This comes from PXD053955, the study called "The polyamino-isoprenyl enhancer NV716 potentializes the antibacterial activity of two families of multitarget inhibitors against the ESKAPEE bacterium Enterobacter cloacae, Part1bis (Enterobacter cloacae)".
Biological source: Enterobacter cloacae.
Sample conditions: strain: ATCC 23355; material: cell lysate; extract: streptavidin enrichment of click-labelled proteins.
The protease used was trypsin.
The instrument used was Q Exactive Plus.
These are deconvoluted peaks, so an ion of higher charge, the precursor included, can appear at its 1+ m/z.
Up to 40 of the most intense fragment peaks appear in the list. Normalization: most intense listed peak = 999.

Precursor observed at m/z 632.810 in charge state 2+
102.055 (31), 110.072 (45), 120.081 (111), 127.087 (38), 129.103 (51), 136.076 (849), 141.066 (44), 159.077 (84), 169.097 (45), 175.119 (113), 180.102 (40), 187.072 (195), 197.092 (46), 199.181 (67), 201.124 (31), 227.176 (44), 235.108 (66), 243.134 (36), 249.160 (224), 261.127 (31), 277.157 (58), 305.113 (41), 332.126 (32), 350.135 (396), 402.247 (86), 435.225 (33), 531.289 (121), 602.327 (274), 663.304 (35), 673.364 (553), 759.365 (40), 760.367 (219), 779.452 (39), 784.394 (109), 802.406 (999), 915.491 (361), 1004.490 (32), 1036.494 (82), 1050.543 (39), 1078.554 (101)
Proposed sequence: GEYIEAAENLR (prob. 99%)
Mods: none | Chemical formula: C54H85N15O20 | Calculated mass: 1263.6095 Da | Matched intensity: 80% | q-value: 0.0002
Matched peaks: imm. E = 102.055 | imm. Y = 136.076 | a(2) = 159.077 | y(1) = 175.119 | b(2) = 187.072 | int IE = 243.134 | int YI-CO = 249.160 | int YI = 277.157 | b(3)-H2O = 332.126 | b(3) = 350.135 | y(3) = 402.247 | y(4) = 531.289 | y(5) = 602.327 | b(6) = 663.304 | y(6) = 673.364 | y(7)-H2O = 784.394 | y(7) = 802.406 | y(8) = 915.491 | y(9) = 1078.554